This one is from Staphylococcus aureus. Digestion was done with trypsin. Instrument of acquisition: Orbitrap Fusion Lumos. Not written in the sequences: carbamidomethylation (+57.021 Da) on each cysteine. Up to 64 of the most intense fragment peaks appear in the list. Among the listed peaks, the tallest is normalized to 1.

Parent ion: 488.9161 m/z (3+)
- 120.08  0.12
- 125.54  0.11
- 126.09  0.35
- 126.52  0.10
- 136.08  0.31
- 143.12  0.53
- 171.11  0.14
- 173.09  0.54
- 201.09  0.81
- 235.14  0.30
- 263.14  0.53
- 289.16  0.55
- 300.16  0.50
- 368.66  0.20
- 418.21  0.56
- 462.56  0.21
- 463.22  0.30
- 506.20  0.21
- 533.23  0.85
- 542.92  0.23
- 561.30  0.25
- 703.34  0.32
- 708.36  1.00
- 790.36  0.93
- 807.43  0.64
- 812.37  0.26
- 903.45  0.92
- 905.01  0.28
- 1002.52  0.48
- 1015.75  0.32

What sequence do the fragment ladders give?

The 3+ precursor ion, m/z 488.9161, has neutral mass 1463.726 Da.

Here is the y series, read from the C-terminus and starting from water plus a proton (19.018):
y ion 289.16: +270.14 = tentatively N + R, order unknown
y ion 418.21: +129.05 = E
y ion 533.23: +115.02 = D
y ion 703.34: +170.11 = tentatively A + V, or G + L/I, order unknown
y ion 790.36: +87.02 = S
y ion 903.45: +113.09 = L/I
y ion 1002.52: +99.07 = V
What remains between the final y ion and the whole peptide (MH+)? 462.21 = an unresolved gap

Reading from the N-terminal end, the b series starts at a proton (1.007):
b2 201.09: +200.08 = tentatively A + E, order unknown
b3 300.16: +99.07 = V
b4 463.22: +163.06 = Y

Sequence with mass gaps: <200.08>VYVLS<170.11>DE<270.14>. Any L could be I.

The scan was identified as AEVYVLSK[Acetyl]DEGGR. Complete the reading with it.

200.08 = AE (calculated 200.080)
170.11 = K[Acetyl] (calculated 170.106)
270.14 = GGR (calculated 270.144)
Total: 1463.726 Da calculated, 1463.726 Da from the precursor.

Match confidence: 0.90
Peak annotations:
K(ac)-NH3 immonium: 126.09
Y immonium: 136.08
K(ac) immonium: 143.12
a2: 173.09
b2: 201.09
int. VY-CO: 235.14
int. VY: 263.14
y3: 289.16
b3: 300.16
y4: 418.21
b4: 463.22
y5: 533.23
y6: 703.34
y7: 790.36
y8: 903.45
y9: 1002.52